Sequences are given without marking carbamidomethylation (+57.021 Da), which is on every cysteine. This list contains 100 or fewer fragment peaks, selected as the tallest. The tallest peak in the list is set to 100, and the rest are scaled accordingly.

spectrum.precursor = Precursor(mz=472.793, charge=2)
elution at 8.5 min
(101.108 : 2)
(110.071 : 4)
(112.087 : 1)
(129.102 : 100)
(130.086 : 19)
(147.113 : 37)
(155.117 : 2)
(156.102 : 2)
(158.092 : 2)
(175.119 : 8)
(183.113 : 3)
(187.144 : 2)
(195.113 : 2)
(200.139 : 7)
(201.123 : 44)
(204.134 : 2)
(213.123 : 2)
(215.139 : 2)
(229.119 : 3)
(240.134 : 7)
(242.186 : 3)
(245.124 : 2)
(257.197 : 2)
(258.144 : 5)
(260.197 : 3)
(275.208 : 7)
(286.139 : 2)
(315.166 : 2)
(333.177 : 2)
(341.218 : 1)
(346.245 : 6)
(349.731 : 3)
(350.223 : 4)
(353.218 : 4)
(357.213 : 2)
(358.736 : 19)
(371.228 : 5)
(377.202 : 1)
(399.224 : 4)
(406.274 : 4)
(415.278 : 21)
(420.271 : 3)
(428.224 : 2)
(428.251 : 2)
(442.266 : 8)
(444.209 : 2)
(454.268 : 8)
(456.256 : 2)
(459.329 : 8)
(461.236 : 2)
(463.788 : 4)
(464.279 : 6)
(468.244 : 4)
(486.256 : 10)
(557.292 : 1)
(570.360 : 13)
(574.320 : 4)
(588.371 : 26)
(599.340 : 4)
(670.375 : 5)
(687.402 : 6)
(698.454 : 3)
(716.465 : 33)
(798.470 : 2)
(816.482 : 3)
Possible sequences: {"DIKEIAKK": "99%"}
Modified residues: none
Theoretical neutral mass: 943.5702 Da
Share of listed intensity explained: 84%
From protein: Adenosine kinase (ADK, P55263)
Location: 257-264
Measured neutral mass: 943.571 Da
Peak annotations:
y1 147.113
y2 275.208
y3 346.245
y4 459.329
y5 588.371
y6 716.465
y6(2+) 358.736
y7(2+) 415.278
b2 229.119
b3 357.213
b4 486.256
b5 599.340
b6 670.375
b7 798.470
y1-H2O 129.102
y1-NH3 130.086
y2-H2O 257.197
y5-H2O 570.360
y6-H2O 698.454
y6-H2O(2+) 349.731
y6-NH3(2+) 350.223
y7-H2O(2+) 406.274
b4-H2O 468.244
a2 201.123
p-H2O(2+) 463.788
p-NH3(2+) 464.279
internal AK 200.139
internal KE-H2O 240.134
internal IK 242.186
internal KE 258.144
internal IKE-H2O 353.218
internal IKE 371.228
internal KEIA 442.266
imm(K) 101.108

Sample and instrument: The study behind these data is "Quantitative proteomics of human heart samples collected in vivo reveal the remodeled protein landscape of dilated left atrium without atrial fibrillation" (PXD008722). The sample originates from Homo sapiens. Conditions of this sample: material: right atrium biopsy; clinical group: mitral valve regurgitation; fraction: 8. For digestion, trypsin was used. MS instrument: Q Exactive | fragmentation: HCD.